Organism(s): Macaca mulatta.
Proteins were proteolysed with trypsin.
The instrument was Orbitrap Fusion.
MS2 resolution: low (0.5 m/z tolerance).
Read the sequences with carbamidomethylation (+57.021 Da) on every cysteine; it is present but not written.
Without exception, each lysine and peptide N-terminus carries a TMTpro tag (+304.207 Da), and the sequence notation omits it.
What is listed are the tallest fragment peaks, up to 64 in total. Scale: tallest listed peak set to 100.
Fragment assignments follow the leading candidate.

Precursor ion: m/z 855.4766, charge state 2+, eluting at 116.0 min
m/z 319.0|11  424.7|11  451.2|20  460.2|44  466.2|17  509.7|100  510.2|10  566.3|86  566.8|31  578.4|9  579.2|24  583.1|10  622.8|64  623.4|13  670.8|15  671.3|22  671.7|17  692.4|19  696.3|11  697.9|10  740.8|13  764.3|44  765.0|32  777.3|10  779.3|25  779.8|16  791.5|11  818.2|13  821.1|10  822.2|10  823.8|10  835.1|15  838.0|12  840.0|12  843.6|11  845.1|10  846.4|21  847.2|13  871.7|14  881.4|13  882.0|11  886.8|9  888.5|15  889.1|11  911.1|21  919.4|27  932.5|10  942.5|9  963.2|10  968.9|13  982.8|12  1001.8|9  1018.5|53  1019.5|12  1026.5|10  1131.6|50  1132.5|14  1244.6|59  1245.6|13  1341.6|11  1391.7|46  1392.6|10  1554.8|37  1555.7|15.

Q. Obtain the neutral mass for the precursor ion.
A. That works out to 1708.939 Da: (m/z − 1.00728) × 2.

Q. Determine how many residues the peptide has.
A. Peptide length = 12 residues.

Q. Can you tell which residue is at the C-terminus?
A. That is histidine (H).

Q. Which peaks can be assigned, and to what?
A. 319.0 -> y2 +YH, 466.2 -> y3 +F, 579.2 -> y4 +L, 692.4 -> y5 +L, 791.5 -> y6 +V, 777.3 -> b4, 919.4 -> b6 +AA, 1018.5 -> b7 +V, 1131.6 -> b8 +L, 1244.6 -> b9 +L, 1391.7 -> b10 +F, 1554.8 -> b11 +Y, 846.4 -> precursor-H2O 2+, 1019.5 -> b7 13C, 1132.5 -> b8 13C, 1245.6 -> b9 13C, 1392.6 -> b10 13C, 1555.7 -> b11 13C

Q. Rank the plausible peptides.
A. EITEAAVLLFYH (99%)

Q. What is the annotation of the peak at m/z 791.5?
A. m/z 791.5 is assigned as y6, that is, the last 6 residues (VLLFYH), charge 1+.

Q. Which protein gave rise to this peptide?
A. Fibrinogen C-terminal domain-containing protein (EGK_01516, G7ME81), residues 302 to 313 (not unique: other genes encoding it, 1).

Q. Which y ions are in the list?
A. y2, y3, y4, y5 and y6.

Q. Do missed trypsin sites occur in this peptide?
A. Count: 0.